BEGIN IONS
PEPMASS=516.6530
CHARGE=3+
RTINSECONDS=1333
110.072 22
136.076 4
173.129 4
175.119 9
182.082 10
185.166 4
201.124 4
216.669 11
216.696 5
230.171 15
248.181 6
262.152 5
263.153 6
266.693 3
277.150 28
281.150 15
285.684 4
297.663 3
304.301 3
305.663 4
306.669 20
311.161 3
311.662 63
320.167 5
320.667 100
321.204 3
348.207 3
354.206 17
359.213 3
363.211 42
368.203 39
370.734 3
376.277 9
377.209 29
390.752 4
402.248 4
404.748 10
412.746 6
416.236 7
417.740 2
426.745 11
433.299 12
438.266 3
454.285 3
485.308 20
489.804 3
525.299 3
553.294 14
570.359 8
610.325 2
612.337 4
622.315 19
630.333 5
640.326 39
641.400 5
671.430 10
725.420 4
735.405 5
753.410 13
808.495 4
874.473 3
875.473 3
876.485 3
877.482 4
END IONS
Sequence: [TMT6plex]-IGTIGHVAHGK[TMT6plex] 0.65; alternatively something unlisted 0.35
Measured neutral mass: 1546.937 Da
Assigned peaks: 110.072 is imm. H, 230.171 is whole tag, 285.684 is y3(2+), 321.204 is y4(2+), 370.734 is y5(2+), 376.277 is y1, 404.748 is b6(2+), 433.299 is y2, 454.285 is b7(2+), 489.804 is b8(2+), 570.359 is y3, 641.400 is y4, 671.430 is b5, 808.495 is b6

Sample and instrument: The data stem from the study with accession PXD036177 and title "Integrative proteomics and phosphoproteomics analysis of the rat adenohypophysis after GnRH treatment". The sample was sourced from Rattus norvegicus. Digestion of the proteins employed trypsin. Instrument used: Q Exactive HF. Fragmentation used: HCD.